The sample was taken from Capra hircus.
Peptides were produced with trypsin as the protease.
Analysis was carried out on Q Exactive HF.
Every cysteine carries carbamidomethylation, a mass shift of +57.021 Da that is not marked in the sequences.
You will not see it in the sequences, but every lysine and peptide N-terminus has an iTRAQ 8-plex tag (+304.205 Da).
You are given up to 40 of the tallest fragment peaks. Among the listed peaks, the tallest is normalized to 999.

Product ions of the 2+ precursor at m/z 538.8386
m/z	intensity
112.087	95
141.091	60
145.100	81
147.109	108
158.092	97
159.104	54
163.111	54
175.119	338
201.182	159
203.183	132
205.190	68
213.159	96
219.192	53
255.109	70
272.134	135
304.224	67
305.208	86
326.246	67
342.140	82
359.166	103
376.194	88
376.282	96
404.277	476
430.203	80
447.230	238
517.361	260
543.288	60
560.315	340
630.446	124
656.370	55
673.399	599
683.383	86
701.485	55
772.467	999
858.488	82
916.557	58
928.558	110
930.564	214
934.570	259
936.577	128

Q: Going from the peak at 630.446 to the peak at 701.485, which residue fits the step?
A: The match is alanine (A): gap 71.039, residue mass 71.037.

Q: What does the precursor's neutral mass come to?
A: 1075.663 Da. Working: subtract the proton mass 1.00728 from the m/z, then multiply by 2.

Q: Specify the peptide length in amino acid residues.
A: It contains 7 residues.

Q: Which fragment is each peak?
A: y_1 +R 175.12; y_3 +SN 376.19; y_4 +A 447.23; y_5 +L 560.32; y_6 +I 673.40; b_1 +V 404.28; b_2 +I 517.36; b_3 +L 630.45; b_4 +A 701.49; y_1-17 158.09; y_2-17 272.13; y_3-17 359.17; y_4-17 430.20; y_5-17 543.29; y_6-17 656.37; a_1 376.28; imm(R-17) 112.09

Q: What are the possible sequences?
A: {"VILASNR": "98%"}

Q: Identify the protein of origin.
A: SEC61 translocon subunit alpha 1 (SEC61A1, A0A452E2D7), residues 67 to 73; the same sequence is also encoded elsewhere (other genes: 8).

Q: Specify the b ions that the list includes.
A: b1, b2, b3 and b4.

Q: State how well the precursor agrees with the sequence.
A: The m/z should be 538.8401 in theory, so the error is -2.8 ppm.